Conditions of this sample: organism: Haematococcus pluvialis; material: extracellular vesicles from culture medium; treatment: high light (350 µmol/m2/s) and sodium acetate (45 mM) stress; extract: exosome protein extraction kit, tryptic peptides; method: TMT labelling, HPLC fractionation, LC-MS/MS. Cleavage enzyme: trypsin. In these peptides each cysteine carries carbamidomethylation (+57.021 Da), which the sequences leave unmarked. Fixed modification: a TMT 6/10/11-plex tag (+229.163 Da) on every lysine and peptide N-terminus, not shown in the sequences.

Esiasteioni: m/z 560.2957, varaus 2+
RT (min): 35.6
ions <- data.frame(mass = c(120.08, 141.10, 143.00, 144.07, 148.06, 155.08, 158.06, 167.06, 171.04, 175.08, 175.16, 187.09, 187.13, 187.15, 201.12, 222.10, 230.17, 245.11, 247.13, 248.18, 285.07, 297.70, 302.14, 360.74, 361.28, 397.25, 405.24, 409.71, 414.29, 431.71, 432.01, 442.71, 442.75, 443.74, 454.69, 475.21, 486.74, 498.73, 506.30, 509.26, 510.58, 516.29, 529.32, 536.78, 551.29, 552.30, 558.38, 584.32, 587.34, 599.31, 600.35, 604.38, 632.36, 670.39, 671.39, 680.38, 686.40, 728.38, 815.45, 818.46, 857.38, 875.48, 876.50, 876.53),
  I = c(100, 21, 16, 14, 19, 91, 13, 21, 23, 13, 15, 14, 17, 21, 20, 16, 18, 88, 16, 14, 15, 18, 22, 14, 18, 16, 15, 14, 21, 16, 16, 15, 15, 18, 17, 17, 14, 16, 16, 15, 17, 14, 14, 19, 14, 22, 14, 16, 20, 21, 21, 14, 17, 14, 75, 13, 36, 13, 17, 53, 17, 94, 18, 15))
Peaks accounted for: [(148.06, "y1"), (245.11, "y2"), (302.14, "y3"), (414.29, "b2"), (671.39, "b4"), (818.46, "b5"), (875.48, "b6"), (551.29, "p-18^2+"), (120.08, "immonium F")]
Call: IAQEFGPE (95%)
Modifications: only the fixed ones
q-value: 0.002
Protein match: TOG domain-containing protein (HaLaN_26109, A0A6A0A5F8)
Measured neutral mass: 1118.577 Da